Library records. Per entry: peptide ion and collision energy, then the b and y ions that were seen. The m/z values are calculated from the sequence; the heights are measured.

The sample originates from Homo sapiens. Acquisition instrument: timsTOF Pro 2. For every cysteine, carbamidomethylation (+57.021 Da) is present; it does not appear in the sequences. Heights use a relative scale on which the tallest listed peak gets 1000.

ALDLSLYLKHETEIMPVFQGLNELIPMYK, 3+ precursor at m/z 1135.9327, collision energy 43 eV
310.176,455 <y2+>
413.239,111 <b4+>
500.271,273 <b5+>
538.269,1000 <y4+>
651.353,121 <y5+>
653.347,101 <y11++>
776.419,465 <b7+>
813.940,242 <b14++>
824.942,475 <y14++>
879.461,414 <b15++>
890.462,101 <y15++>
977.521,858 <b17++>
1007.523,232 <y8+>
1051.056,535 <b18++>
1115.085,232 <b19++>
1120.607,263 <y9+>
1143.596,222 <b20++>
1177.629,101 <y10+>
1321.680,101 <b23++>
1378.222,434 <b24++>
1434.764,525 <b25++>
1453.763,222 <y24++>
1497.279,354 <y25++>
1626.874,364 <b14+>

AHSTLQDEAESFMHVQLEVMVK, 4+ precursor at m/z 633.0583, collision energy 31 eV
296.135,947 <b3+>
377.222,368 <y3+>
397.183,421 <b4+>
476.290,947 <y4+>
510.267,895 <b5+>
541.805,1000 <y9++>
605.333,175 <y5+>
607.325,193 <y10++>
638.326,175 <b6+>
680.859,877 <y11++>
718.417,860 <y6+>
724.375,772 <y12++>
753.353,386 <b7+>
788.897,421 <y13++>
824.415,754 <y14++>
846.475,562 <y7+>
1082.603,246 <y9+>
1213.643,228 <y10+>

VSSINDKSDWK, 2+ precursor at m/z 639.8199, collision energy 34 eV
274.140,233 <b3+>
333.192,1000 <y2+>
387.224,134 <b4+>
448.219,49 <y3+>
501.267,114 <b5+>
535.251,450 <y4+>
616.294,312 <b6+>
663.346,59 <y5+>
744.389,153 <b7+>
778.373,228 <y6+>
831.421,198 <b8+>
892.416,634 <y7+>
946.448,218 <b9+>
1005.500,233 <y8+>
1092.532,312 <y9+>
1132.527,213 <b10+>
1179.564,356 <y10+>

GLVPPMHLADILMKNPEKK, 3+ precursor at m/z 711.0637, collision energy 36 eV
270.181,351 <b3+>
275.208,1000 <y2+>
501.303,135 <y4+>
516.271,676 <b10++>
550.828,324 <y9++>
615.346,149 <y5+>
643.860,149 <y11++>
743.441,622 <y6+>
768.932,757 <y13++>
845.470,595 <b8+>
882.979,149 <y15++>
931.505,703 <y16++>
981.039,581 <y17++>
1100.650,581 <y9+>
1257.702,135 <b12+>

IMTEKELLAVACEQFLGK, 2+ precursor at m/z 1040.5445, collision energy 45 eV
317.218,164 <y3+>
464.287,164 <y4+>
592.345,687 <y5+>
603.317,597 <b5+>
881.419,911 <y7+>
952.456,328 <y8+>
958.528,746 <b8+>
1029.565,299 <b9+>
1122.561,313 <y10+>
1128.633,1000 <b10+>
1199.670,522 <b11+>
1235.645,149 <y11+>
1348.729,522 <y12+>
1477.772,194 <y13+>

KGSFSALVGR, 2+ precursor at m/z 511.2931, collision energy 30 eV
515.330,621 <y5+>
578.293,1000 <b6+>
602.362,414 <y6+>
749.430,362 <y7+>
893.484,190 <y9+>

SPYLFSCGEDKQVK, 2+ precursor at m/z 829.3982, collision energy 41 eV
348.155,540 <b3+>
374.240,1000 <y3+>
461.239,984 <b4+>
502.335,444 <y4+>
608.308,365 <b5+>
617.362,206 <y5+>
803.426,397 <y7+>
963.456,508 <y8+>
1050.488,778 <y9+>
1156.462,159 <b10+>
1197.557,920 <y10+>
1284.557,778 <b11+>
1310.641,667 <y11+>
1412.615,159 <b12+>
1511.683,365 <b13+>